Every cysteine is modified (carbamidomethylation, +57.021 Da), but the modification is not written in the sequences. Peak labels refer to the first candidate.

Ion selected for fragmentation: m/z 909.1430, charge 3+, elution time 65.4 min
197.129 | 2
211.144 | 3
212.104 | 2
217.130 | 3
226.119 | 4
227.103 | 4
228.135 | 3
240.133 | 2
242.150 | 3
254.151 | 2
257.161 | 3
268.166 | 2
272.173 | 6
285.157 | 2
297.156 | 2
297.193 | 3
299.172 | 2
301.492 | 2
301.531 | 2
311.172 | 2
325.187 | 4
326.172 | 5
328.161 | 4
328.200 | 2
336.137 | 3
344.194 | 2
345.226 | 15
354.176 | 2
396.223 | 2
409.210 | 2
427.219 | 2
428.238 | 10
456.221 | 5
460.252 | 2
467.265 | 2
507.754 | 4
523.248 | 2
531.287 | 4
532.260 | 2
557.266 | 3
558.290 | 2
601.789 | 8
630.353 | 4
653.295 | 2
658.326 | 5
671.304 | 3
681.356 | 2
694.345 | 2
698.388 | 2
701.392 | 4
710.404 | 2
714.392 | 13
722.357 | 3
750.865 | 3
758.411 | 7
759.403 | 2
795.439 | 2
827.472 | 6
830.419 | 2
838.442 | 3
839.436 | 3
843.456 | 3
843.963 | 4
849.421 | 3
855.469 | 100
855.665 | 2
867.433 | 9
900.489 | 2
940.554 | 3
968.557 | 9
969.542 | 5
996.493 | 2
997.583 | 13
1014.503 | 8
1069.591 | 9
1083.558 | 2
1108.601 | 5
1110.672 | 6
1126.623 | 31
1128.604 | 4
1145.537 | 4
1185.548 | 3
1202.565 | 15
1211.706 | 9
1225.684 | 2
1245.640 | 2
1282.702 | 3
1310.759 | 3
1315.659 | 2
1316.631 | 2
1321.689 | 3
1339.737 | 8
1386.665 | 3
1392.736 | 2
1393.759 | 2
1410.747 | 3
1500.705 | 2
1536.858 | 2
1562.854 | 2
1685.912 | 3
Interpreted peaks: 345.23 (y3 +AVR) | 460.25 (y4 +D) | 531.29 (y5 +A) | 630.35 (y6 +V) | 701.39 (y7 +A) | 758.41 (y8 +G) | 855.47 (y9 +P) | 428.24 (y9^2+) | 968.56 (y10 +L) | 1069.59 (y11 +T) | 1126.62 (y12 +G) | 1225.68 (y13 +V) | 1282.70 (y14 +G) | 1339.74 (y15 +G) | 1410.75 (y16 +A) | 328.16 (b4) | 456.22 (b5 +Q) | 557.27 (b6 +T) | 671.30 (b8 +GG) | 867.43 (b10 +PV) | 1014.50 (b11 +F) | 1145.54 (b12 +M) | 1202.57 (b13 +G) | 1315.66 (b14 +L) | 1386.67 (b15 +A) | 1500.71 (b17 +GG) | 257.16 (y2-NH3) | 328.20 (y3-NH3) | 838.44 (y9-NH3) | 1108.60 (y12-H2O) | 1392.74 (y16-H2O) | 1393.76 (y16-NH3) | 1562.85 (y18-H2O) | 653.30 (b8-H2O) | 849.42 (b10-H2O) | 996.49 (b11-H2O) | 1185.55 (b13-NH3) | 839.44 (a10) | 197.13 (int PV) | 211.14 (int LP) | 212.10 (int GGP) | 226.12 (int PGA) | 228.14 (int GAV) | 242.15 (int GLA) | 254.15 (int GPV) | 268.17 (int LPG) | 285.16 (int AGGV) | 299.17 (int GLAG) | 311.17 (int GGPV) | 325.19 (int PGAV) | 336.14 (int FMG) | 344.19 (int PVF) | 396.22 (int PGAVA) | 532.26 (int PVFMG)
Top hit: AAGQQTGGPVFMGLAGGVGTLPGAVADAVR
Confidence: almost certain, 99%
Alternatives: none found
Calculated mass: 2724.4017 Da; Error: +2.0 ppm; Cleavages seen: 22 of 29; Residues the ladder does not order: A1-Q4, P9-V10, A28-R30

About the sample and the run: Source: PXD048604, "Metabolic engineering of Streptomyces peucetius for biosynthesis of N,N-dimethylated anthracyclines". Species of origin: Streptomyces peucetius subsp. caesius. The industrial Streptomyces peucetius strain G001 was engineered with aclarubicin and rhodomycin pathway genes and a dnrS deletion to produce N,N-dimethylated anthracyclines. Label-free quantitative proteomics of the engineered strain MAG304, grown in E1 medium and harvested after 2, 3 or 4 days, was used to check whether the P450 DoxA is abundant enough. The enzyme used for digestion was trypsin. Note that the data were acquired on Q Exactive HF with HCD fragmentation.